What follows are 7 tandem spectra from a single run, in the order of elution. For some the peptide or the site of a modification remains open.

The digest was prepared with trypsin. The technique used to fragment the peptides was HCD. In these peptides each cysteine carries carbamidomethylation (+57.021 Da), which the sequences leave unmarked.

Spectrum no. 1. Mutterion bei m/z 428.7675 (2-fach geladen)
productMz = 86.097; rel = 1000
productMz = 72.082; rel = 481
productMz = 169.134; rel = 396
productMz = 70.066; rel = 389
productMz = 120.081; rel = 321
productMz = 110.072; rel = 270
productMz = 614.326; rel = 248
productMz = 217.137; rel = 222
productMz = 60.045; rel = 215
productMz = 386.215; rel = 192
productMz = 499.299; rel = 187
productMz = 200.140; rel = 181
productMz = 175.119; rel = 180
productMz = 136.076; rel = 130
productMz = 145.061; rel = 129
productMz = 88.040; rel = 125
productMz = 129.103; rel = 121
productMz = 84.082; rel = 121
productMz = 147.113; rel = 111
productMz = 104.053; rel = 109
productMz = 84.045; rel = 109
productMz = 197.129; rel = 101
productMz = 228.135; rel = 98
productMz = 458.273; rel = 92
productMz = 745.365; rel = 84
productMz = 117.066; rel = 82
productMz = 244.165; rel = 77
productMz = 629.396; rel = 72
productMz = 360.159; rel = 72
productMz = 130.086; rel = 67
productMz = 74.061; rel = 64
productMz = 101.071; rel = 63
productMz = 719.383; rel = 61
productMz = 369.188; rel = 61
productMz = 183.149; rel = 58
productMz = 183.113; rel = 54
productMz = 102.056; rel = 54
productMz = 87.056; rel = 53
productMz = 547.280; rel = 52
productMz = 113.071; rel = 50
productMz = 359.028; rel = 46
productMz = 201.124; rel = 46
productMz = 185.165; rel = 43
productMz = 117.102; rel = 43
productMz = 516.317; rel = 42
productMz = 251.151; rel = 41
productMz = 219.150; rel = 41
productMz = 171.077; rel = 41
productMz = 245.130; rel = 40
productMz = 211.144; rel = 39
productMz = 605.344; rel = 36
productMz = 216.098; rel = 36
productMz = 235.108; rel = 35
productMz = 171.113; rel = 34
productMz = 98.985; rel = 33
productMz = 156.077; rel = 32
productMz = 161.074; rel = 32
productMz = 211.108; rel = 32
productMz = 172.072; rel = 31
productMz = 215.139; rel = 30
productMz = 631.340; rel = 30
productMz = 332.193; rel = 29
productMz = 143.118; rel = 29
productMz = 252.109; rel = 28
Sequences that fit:
1. NLLAINAK (20%)
2. QVLQIQK (10%)
Fragment matches (top candidate): 84.082: immonium K-NH3, 86.097: immonium L/I, 87.056: a1+, 129.103: y1-H2O+, 130.086: y1-NH3+, 147.113: y1+, 200.140: a2+, 201.124: y2-NH3+, 211.108: b2-NH3+, 228.135: b2+, 332.193: y3+, 516.317: y5+, 629.396: y6+

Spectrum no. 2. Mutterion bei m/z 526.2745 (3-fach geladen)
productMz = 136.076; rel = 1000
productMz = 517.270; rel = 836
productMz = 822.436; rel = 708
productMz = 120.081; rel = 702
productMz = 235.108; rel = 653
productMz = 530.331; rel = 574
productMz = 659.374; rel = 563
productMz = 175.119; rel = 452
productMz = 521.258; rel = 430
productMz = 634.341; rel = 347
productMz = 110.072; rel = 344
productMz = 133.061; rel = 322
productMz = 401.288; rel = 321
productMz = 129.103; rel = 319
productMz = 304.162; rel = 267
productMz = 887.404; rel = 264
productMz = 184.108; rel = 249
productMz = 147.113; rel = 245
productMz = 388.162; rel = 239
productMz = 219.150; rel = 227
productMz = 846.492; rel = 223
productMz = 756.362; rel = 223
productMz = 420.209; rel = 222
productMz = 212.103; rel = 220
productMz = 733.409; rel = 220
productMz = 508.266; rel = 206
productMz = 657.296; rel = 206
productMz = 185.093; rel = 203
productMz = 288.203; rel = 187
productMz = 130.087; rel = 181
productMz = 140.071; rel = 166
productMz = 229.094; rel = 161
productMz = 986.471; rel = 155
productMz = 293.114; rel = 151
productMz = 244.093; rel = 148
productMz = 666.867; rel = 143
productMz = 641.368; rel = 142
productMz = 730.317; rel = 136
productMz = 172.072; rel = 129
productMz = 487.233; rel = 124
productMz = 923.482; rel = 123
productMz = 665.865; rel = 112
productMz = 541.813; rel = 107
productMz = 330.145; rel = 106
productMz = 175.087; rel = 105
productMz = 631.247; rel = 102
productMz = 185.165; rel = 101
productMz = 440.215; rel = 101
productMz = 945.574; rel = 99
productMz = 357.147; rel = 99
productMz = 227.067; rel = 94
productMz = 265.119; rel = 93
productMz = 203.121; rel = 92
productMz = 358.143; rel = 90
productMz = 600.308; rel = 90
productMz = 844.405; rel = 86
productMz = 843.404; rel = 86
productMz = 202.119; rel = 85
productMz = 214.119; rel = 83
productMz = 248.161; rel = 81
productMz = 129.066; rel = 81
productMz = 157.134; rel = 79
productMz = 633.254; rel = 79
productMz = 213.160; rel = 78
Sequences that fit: unidentified

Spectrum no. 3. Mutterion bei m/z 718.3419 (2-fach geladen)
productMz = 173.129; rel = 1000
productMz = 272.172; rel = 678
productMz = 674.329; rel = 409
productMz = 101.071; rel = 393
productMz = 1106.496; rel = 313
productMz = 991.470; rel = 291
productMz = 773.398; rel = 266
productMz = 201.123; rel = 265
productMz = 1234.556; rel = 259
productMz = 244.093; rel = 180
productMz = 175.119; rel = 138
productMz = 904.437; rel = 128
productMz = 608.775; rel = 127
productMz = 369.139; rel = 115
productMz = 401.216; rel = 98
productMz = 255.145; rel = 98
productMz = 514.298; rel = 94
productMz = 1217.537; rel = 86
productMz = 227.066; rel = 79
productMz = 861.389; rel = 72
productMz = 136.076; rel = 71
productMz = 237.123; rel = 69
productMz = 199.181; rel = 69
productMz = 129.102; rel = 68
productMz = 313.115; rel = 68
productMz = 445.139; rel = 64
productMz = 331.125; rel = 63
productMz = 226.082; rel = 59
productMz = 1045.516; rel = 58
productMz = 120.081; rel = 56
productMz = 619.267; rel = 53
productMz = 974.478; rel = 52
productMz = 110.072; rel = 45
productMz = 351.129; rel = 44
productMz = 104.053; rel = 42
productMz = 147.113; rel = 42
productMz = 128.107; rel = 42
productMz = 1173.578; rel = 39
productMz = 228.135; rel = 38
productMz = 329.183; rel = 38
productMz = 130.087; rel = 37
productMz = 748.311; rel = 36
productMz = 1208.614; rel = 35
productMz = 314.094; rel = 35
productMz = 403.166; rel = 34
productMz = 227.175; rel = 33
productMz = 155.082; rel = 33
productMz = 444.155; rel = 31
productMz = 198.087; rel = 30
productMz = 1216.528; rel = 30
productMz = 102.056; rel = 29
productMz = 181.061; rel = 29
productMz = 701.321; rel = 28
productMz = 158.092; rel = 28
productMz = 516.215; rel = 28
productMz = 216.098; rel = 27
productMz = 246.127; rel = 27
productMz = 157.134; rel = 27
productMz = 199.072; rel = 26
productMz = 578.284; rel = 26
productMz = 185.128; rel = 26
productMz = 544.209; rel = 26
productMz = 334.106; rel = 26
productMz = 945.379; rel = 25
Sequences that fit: unknown

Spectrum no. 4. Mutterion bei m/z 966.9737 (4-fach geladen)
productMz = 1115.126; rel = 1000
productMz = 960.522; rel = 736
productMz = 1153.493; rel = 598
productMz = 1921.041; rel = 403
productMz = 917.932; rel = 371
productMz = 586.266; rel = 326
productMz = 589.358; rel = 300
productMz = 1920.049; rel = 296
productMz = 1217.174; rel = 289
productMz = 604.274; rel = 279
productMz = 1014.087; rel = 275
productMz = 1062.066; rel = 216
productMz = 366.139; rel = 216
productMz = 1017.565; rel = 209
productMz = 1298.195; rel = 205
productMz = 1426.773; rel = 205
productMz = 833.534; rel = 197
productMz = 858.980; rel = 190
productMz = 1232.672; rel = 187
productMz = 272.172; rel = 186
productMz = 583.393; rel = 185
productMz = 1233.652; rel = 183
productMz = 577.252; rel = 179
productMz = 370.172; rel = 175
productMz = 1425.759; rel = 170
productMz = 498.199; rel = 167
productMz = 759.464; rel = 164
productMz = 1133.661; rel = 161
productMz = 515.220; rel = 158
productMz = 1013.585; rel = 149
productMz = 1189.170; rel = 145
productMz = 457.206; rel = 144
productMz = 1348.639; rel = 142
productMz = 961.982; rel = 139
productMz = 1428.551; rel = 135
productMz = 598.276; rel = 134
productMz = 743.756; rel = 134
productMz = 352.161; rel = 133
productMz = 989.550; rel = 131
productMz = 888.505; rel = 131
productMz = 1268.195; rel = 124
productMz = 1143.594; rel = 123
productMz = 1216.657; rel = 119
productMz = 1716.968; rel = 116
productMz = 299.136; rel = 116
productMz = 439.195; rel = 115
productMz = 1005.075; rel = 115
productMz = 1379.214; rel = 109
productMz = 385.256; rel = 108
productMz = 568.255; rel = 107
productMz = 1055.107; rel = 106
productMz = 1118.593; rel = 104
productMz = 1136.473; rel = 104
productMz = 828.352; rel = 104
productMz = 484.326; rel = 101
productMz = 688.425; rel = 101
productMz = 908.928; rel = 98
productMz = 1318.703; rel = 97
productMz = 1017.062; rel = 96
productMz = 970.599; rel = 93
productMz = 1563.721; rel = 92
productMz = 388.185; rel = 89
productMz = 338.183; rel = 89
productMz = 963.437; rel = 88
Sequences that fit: not identified

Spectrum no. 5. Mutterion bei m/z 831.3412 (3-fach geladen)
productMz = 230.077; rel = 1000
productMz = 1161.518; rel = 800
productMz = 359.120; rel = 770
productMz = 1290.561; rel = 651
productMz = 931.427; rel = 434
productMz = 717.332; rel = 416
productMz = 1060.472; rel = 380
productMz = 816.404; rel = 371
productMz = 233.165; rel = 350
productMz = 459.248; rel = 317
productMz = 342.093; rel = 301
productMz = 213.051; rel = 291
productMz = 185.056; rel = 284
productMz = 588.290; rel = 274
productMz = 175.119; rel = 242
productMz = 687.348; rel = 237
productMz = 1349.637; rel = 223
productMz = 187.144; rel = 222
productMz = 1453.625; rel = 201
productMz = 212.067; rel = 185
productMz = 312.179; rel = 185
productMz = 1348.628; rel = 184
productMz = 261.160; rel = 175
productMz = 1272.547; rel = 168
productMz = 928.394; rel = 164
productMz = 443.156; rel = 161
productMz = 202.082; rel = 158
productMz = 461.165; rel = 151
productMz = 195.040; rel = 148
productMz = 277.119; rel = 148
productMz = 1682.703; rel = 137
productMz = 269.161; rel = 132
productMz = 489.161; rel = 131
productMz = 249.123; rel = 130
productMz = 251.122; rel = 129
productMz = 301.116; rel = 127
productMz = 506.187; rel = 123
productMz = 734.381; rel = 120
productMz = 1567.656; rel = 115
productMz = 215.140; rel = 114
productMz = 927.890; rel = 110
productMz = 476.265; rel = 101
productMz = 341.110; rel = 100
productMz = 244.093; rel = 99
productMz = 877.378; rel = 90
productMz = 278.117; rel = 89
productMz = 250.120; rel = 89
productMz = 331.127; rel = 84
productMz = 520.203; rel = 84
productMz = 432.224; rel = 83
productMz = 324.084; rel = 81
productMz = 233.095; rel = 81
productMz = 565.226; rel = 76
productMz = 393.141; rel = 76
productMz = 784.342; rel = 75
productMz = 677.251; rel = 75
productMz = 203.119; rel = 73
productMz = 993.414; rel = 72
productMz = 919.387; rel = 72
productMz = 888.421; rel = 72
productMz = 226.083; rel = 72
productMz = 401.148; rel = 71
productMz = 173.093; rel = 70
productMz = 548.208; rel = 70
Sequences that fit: none found
Some peaks fit a peptide that may have been co-isolated: DNEFMTADNYETEDVEEFHR (3+), giving 175.119: y1+, 230.077: b2+, 312.179: y2+, 359.120: b3+, 459.248: y3+, 506.187: b4+, 588.290: y4+, 717.332: y5+, 816.404: y6+, 931.427: y7+, 1060.472: y8+, 1161.518: y9+, 1290.561: y10+, 1453.625: y11+, 1682.703: y13+

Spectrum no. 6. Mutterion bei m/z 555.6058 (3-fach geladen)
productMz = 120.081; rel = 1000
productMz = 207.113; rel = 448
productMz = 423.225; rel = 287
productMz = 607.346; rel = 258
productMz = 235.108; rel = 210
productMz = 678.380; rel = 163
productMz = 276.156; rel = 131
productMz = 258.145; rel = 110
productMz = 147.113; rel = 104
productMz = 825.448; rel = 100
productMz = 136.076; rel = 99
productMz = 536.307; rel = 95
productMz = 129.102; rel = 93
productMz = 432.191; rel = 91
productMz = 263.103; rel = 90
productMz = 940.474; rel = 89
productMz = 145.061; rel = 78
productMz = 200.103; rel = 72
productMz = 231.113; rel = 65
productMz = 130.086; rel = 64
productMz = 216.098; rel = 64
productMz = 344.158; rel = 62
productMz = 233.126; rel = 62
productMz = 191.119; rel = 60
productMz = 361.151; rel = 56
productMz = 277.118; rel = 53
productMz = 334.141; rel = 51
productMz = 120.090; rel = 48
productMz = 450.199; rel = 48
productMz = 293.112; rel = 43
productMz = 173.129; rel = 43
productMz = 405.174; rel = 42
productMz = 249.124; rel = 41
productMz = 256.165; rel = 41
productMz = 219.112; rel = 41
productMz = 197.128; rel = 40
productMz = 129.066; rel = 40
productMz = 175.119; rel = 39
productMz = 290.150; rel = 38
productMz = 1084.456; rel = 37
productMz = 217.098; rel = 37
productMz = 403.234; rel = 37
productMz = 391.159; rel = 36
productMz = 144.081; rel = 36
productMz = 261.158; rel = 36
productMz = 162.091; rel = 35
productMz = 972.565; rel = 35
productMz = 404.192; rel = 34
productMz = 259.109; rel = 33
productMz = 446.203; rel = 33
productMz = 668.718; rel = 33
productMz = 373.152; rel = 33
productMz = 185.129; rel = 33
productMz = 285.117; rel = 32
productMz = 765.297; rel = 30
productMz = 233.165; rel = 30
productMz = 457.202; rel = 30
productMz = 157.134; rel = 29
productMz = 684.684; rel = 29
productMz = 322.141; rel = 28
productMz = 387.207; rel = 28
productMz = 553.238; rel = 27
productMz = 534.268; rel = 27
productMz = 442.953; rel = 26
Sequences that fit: unassigned

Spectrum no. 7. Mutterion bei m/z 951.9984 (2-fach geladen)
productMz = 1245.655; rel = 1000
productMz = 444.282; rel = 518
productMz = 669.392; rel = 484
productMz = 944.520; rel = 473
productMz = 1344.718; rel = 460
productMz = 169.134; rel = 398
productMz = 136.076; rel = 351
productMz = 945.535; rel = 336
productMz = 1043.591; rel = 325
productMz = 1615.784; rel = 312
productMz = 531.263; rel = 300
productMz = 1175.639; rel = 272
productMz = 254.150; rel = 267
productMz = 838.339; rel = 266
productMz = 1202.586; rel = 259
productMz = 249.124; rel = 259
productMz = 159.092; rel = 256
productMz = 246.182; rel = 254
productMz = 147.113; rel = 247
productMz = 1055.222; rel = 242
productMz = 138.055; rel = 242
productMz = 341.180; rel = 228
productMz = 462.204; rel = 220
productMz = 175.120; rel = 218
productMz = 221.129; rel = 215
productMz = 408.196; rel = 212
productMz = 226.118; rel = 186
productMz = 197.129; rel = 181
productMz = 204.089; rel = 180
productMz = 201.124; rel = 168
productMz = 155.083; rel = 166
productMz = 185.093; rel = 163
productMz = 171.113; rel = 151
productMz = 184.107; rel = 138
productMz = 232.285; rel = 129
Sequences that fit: none found